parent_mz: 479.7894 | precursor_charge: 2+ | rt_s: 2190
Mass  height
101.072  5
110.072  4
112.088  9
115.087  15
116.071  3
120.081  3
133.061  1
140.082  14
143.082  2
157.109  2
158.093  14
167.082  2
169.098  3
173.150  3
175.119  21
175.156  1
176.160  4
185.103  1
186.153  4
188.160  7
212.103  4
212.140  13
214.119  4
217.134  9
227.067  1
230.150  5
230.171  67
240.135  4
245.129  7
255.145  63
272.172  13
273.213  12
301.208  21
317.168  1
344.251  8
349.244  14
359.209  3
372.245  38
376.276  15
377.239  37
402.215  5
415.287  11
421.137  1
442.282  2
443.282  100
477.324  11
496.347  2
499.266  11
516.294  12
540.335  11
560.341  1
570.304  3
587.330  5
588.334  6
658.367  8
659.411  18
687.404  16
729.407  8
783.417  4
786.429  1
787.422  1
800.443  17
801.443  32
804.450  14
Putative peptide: [TMT6plex]-AAAPFPR, 0.99
Precursor mass error: +4.5 ppm
Backbone bonds with an ion: 6 of 6
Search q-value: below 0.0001
Source protein: Proline rich basic protein 1 (Prob1, A0A087WR45)
Residues: 839-845
Annotated peaks: 175.119: y1, 272.172: y2, 516.294: y4, 587.330: y5, 658.367: y6, 301.208: b1, 372.245: b2, 443.282: b3, 540.335: b4, 687.404: b5, 157.109: y1-H2O, 158.093: y1-NH3, 255.145: y2-NH3, 402.215: y3-NH3, 499.266: y4-NH3, 570.304: y5-NH3, 273.213: a1, 344.251: a2, 415.287: a3, 659.411: a5, 115.087: int(AA-CO), 143.082: int(AA), 169.098: int(AP), 217.134: int(PF-CO), 240.135: int(AAP), 245.129: int(PF), 112.088: imm(R-NH3), 120.081: imm(F), 230.171: intact tag

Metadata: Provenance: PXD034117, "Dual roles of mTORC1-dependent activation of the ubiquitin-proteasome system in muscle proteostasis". Species: Mus musculus. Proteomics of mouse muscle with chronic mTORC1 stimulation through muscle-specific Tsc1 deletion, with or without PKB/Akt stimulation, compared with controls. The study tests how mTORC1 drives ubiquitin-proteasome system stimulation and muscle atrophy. The protein sample was treated with trypsin for digestion. The mass spectrometer was Q Exactive HF.